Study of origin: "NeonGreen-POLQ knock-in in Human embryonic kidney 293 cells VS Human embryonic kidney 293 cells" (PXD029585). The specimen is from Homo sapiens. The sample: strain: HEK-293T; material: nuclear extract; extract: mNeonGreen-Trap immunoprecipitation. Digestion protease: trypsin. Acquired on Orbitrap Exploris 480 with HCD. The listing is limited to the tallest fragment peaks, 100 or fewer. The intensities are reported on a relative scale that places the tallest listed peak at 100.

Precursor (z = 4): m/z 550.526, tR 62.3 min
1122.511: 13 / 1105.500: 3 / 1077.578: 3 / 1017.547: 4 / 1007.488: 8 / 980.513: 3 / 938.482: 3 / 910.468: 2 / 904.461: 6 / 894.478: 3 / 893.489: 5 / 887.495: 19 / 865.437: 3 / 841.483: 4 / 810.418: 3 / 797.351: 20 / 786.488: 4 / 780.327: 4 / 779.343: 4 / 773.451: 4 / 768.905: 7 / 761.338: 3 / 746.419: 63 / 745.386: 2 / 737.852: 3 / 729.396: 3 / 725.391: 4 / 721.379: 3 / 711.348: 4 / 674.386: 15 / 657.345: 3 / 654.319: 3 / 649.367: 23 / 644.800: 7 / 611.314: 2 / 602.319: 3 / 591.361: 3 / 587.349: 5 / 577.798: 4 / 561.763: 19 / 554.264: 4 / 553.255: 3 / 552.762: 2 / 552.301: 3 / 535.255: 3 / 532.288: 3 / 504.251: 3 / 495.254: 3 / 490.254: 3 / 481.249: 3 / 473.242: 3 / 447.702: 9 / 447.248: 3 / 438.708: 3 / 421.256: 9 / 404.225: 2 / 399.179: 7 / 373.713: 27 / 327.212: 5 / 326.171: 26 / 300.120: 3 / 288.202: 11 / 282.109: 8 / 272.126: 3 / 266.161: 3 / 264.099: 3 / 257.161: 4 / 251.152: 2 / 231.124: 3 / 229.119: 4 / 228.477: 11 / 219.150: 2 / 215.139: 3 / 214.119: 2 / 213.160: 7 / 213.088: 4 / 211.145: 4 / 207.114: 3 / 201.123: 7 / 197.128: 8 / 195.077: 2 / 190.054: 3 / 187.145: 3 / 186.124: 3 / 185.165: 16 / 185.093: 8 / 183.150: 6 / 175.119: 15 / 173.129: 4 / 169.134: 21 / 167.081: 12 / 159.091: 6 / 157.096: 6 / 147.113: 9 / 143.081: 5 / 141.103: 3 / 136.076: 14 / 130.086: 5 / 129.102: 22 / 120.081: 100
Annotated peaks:
175.119,y(1) +R
421.256,y(3) +FV
649.367,y(5) +VE
746.419,y(6) +P
373.713,y(6)(2+)
893.489,y(7) +F
447.248,y(7)(2+)
980.513,y(8) +S
1077.578,y(9) +P
266.161,b(2) +KH
481.249,b(4) +NT
797.351,b(7) +NSD
399.179,b(7)(2+)
447.702,b(8)(2+) +P
1007.488,b(9) +L
504.251,b(9)(2+)
1122.511,b(10) +D
561.763,b(10)(2+)
257.161,y(2)-NH3
404.225,y(3)-NH3
532.288,y(4)-H2O
729.396,y(6)-NH3
779.343,b(7)-H2O
780.327,b(7)-NH3
1105.500,b(10)-NH3
552.762,b(10)-H2O(2+)
553.255,b(10)-NH3(2+)
644.800,b(12)-H2O(2+)
157.096,int. PS-CO
167.081,int. PS-H2O
169.134,int. PV-CO
183.150,int. PL-CO
185.093,int. PS
197.128,int. PV
201.123,int. LD-CO
211.145,int. PL
213.088,int. DP
229.119,int. LD
282.109,int. SDP-H2O
300.120,int. SDP
326.171,int. DPL
473.242,int. FPVE
120.081,immonium F
Candidates, best first:
- KHNTNSDPLDPSFPVEFVR [firm]
Modified residues: none
Elemental formula: C98H147N27O31
Calculated mass: 2198.0756 Da
Explained intensity: 63%
From protein: Protein O-mannosyl-transferase 2 (POMT2, Q9UKY4)
Protein's organism: Homo sapiens
Observed mass: 2198.075 Da
Residues the ladder does not order: K1-H2, N3-T4, N5-D7, V15-E16, F17-V18
Probably mixed in: IVNVSLADLR (2+, m/z 550.33): b(2) 213.160, y(2) 288.202, y(5) 587.349, y(6) 674.386, y(7) 773.451, y(8) 887.495